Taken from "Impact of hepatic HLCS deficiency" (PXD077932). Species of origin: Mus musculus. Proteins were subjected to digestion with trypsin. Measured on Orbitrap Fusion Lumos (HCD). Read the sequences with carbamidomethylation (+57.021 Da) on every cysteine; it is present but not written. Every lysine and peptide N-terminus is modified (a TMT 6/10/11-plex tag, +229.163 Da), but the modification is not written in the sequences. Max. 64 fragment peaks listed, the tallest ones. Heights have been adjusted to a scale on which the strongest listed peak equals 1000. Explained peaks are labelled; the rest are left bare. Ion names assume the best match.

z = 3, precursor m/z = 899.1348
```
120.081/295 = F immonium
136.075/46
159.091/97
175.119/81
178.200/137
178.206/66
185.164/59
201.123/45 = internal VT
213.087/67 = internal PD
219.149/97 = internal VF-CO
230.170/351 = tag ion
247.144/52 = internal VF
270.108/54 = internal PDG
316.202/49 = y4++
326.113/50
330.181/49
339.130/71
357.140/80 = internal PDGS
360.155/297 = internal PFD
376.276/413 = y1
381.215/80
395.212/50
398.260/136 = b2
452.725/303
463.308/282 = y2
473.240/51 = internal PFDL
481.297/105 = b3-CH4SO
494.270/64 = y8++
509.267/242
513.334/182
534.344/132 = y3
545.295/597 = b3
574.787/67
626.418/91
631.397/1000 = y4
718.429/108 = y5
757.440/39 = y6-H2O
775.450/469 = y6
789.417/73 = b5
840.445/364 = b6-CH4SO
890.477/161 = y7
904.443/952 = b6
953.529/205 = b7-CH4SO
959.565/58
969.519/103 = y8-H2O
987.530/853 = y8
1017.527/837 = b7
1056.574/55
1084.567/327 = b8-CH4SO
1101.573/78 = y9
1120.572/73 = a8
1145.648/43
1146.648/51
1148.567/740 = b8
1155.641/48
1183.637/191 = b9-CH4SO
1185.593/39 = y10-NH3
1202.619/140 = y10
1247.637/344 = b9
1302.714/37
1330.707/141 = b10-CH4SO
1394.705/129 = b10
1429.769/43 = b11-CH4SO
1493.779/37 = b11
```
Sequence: PAM[Oxidation]PFDLMVFVTNPDGSPASK - high
Modifications: oxidation on M3 | Molecular formula: C116[13C]8H193N25[15N]2O35S2 | Calculated monoisotopic mass: 2694.3803 Da | Bond coverage: 18 of 20 | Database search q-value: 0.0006 | Species: Mus musculus | Order taken from the database: P1-A2, P4-F5